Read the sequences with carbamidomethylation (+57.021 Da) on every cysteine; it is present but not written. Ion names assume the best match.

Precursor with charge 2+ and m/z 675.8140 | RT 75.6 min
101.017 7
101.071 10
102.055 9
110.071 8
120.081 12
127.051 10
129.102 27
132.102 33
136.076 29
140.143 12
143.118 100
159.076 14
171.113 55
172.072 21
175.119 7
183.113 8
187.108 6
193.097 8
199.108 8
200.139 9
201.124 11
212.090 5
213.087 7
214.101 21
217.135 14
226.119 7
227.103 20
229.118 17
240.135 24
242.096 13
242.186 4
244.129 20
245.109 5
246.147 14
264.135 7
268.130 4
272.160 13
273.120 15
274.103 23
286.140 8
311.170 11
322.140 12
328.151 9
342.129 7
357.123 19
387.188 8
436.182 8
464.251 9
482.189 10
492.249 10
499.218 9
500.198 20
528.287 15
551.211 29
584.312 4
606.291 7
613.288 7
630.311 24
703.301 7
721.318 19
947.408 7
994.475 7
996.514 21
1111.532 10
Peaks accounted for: [(132.102, "y1"), (246.147, "y2"), (630.311, "y6"), (171.113, "b2"), (272.160, "b3"), (492.249, "b5"), (606.291, "b6"), (721.318, "b7"), (947.408, "b9"), (229.118, "y2-NH3"), (286.140, "y3-NH3"), (387.188, "y4-NH3"), (613.288, "y6-NH3"), (311.170, "b4-H2O"), (703.301, "b7-H2O"), (143.118, "a2"), (464.251, "a5"), (273.120, "internal TGN"), (322.140, "internal TGY"), (328.151, "internal PET"), (342.129, "internal DPE"), (436.182, "internal TGYN"), (499.218, "internal PETGN"), (102.055, "immonium E"), (136.076, "immonium Y")]
Leading candidate: AVTGYNDPETGNI - 99%
PTMs: none | Elemental formula: C57H87N15O23 | Calculated monoisotopic mass: 1349.6099 Da | Explained intensity: 48% | Protein match: Desmoplakin (DSP, P15924) | Residues: 2335-2347 | Species: Homo sapiens | Neutral mass: 1349.613 Da

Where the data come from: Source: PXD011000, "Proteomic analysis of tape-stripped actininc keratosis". The biological source of the sample is Homo sapiens. Conditions of this sample: material: skin stratum corneum (tape strip); clinical group: normal skin. The protease used was trypsin. Acquisition: HCD on Q Exactive.